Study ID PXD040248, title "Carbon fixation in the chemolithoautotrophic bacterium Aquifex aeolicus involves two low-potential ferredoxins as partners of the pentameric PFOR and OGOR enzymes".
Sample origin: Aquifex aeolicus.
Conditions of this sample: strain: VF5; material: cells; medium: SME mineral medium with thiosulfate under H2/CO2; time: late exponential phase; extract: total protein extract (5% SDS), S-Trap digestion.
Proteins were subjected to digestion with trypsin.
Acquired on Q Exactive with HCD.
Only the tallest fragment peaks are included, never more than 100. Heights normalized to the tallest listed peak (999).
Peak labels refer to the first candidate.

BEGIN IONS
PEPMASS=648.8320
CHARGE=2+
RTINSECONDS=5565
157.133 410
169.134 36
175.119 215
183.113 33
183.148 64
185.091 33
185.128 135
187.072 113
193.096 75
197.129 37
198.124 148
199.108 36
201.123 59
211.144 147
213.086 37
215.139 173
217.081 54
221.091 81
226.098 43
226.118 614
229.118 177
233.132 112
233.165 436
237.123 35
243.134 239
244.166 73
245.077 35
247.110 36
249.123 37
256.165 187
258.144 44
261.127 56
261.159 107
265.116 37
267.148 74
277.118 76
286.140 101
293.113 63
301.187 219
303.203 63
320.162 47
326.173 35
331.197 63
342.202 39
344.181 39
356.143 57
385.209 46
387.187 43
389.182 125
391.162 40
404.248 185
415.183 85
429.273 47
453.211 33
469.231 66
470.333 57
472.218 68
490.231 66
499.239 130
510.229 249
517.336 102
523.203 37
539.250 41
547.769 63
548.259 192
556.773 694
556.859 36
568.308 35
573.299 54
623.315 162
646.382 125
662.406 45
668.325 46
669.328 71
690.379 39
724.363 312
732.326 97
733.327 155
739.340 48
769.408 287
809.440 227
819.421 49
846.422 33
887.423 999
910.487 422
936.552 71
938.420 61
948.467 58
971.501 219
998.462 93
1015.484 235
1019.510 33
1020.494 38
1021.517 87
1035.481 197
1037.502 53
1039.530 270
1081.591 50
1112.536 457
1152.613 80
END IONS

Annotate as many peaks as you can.
y(7)	887.423
y(9) 2+	556.773
y(9)	1112.536
a(2)	157.133
y(6)	724.363
y(4)	510.229
y(8)	1015.484
y(1)	175.119
y(9)-NH3 2+	548.259
y(5)	623.315
b(2)	185.128
y(8)-H2O 2+	499.239
internal PQY	389.182
y(8)-NH3	998.462
internal PQYT	490.231
y(9)-H2O 2+	547.769
b(5)	573.299
y(3)	453.211

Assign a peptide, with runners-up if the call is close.
AIPQYTLGYDR, probability 0.99

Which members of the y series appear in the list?
y1, y3, y4, y5, y6, y7, y8 and y9.

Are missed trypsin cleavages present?
No missed sites.

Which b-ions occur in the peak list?
b2 and b5.